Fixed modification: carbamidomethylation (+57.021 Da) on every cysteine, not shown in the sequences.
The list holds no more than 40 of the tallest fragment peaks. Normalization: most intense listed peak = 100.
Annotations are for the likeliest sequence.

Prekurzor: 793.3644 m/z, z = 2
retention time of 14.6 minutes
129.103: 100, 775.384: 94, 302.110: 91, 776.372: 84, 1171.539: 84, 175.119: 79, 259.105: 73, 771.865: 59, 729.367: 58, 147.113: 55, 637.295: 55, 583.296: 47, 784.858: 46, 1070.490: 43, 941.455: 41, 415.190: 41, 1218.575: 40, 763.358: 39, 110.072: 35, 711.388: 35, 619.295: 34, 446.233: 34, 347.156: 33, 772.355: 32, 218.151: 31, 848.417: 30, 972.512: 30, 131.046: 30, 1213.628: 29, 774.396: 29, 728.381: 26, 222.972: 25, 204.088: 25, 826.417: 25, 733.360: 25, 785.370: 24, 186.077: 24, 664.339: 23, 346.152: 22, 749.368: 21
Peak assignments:
- 147.113: y1
- 218.151: y2
- 446.233: y4
- 583.296: y5
- 711.388: y6
- 826.417: y7
- 941.455: y8
- 1070.490: y9
- 1171.539: y10
- 131.046: b1
- 302.110: b3
- 415.190: b4
- 129.103: y1-H2O
- 784.858: p-NH3(2+)
- 110.072: immonium H
Top candidate: [+43.0058]-SGNLTEDDKHNNAK (prob. 99%)
Formula: C62H100N22O27; Precursor error: +0.9 ppm; Bond coverage: 11 of 13; Protein's organism: Homo sapiens; Precursor neutral mass: 1584.714 Da; Order not fixed by the main ion series: G2-N3

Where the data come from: Biological source: Homo sapiens. Recorded for this sample: material: liver tissue; method: LC-MS/MS, Q Exactive HF. Cleaved with trypsin. Fragmentation mode: HCD.